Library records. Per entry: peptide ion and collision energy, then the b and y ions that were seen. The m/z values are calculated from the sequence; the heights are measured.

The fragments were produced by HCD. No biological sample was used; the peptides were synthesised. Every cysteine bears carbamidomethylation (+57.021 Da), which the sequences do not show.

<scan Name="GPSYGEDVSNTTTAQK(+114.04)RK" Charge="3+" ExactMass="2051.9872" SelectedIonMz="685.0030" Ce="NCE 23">
<MZ>155.081 242.114 405.177 462.198 581.320 591.241 624.836 674.371 706.268 731.884 796.405 805.336 824.916 906.448 949.964</MZ>
<h>10 15 8 2 2 3 12 10 2 22 19 2 100 43 52</h>
<annotation>"b2" "b3" "b4" "b5" "y9²⁺" "b6" "y10²⁺" "y11²⁺" "b7" "y12²⁺" "y13²⁺" "b8" "y14²⁺" "y15²⁺" "y16²⁺"</annotation>
</scan>

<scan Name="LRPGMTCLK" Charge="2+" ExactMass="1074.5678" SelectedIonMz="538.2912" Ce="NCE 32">
<MZ>147.113 260.197 270.192 278.157 328.681 403.699 408.696 420.228 465.238 481.749 521.275 555.307 652.316 656.355 709.337 806.390 816.385 929.470</MZ>
<h>100 32 59 3 10 20 22 18 7 10 14 20 4 41 5 96 88 47</h>
<annotation>"y1" "y2" "b2" "b5²⁺" "b6²⁺" "y7²⁺" "b7²⁺" "y3" "b8²⁺" "y8²⁺" "y4" "b5" "y5" "b6" "y6" "y7" "b7" "b8"</annotation>
</scan>

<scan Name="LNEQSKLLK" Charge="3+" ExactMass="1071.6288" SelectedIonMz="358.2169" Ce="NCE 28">
<MZ>147.113 187.144 228.134 260.197 358.737 373.281 423.258 480.280 501.376 588.408 700.362 716.466 813.446 845.509</MZ>
<h>100 6 8 40 6 19 8 44 10 39 11 35 11 8</h>
<annotation>"y1" "y3²⁺" "b2" "y2" "y6²⁺" "y3" "y7²⁺" "y8²⁺" "y4" "y5" "b6" "y6" "b7" "y7"</annotation>
</scan>

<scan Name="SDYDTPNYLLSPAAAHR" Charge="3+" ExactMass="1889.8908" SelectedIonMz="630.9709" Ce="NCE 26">
<MZ>175.119 203.066 311.675 312.178 355.191 366.130 383.215 411.733 454.252 468.275 481.157 525.289 582.204 606.828 622.342 655.354 705.878 709.374 763.392 793.300 822.458 844.923 902.437 935.542 956.363 1069.447 1098.605 1182.531 1212.648 1309.701</MZ>
<h>5 30 35 11 15 10 5 3 8 4 13 8 18 4 75 100 50 64 36 4 45 41 3 15 11 9 5 3 1 2</h>
<annotation>"y1" "b2" "y6²⁺" "y2" "y7²⁺" "b3" "y3" "y8²⁺" "y4" "y9²⁺" "b4" "y5" "b5" "y11²⁺" "y6" "y12²⁺" "y13²⁺" "y7" "y14²⁺" "b7" "y8" "y15²⁺" "y16²⁺" "y9" "b8" "b9" "y10" "b10" "y11" "y12"</annotation>
</scan>

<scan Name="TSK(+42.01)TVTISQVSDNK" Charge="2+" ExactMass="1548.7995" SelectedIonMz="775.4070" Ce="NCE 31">
<MZ>147.113 189.087 261.156 359.193 376.183 460.240 463.215 559.309 562.283 660.356 681.367 690.342 777.374 890.458 991.505 1090.574 1174.631 1191.622 1361.727</MZ>
<h>7 4 41 22 22 15 36 6 19 2 4 9 71 29 100 55 5 58 5</h>
<annotation>"y1" "b2" "y2" "b3" "y3" "b4" "y4" "b5" "y5" "b6" "y12²⁺" "y6" "y7" "y8" "y9" "y10" "b11" "y11" "y12"</annotation>
</scan>

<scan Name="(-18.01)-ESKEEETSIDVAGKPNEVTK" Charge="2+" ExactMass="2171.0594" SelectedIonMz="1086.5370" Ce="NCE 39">
<MZ>147.113 199.071 248.160 327.166 347.229 456.209 476.271 585.251 590.314 687.367 714.294 872.484 902.374 943.521 1042.589 1130.485 1157.616 1270.700 1357.732 1458.780</MZ>
<h>9 4 23 17 12 61 10 26 7 100 13 16 3 18 9 10 12 4 6 5</h>
<annotation>"y1" "b2" "y2" "b3" "y3" "b4" "y4" "b5" "y5" "y6" "b6" "y8" "b8" "y9" "y10" "b10" "y11" "y12" "y13" "y14"</annotation>
</scan>

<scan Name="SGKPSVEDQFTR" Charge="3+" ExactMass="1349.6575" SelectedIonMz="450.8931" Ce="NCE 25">
<MZ>145.061 175.119 212.121 229.124 273.156 276.150 276.167 278.658 333.664 343.179 370.208 398.185 400.693 423.235 457.241 464.722 539.762 551.294 556.309 603.809 632.320 666.321 685.352 795.363 800.378 928.437 1078.516</MZ>
<h>7 16 5 2 8 5 43 4 8 16 2 2 20 100 32 3 11 46 83 6 6 72 25 26 13 5 1</h>
<annotation>"b2" "y1" "y3²⁺" "b5²⁺" "b3" "y4²⁺" "y2" "b6²⁺" "y5²⁺" "b7²⁺" "b4" "y6²⁺" "b8²⁺" "y3" "b5" "b9²⁺" "y9²⁺" "y4" "b6" "y10²⁺" "y11²⁺" "y5" "b7" "y6" "b8" "b9" "y9"</annotation>
</scan>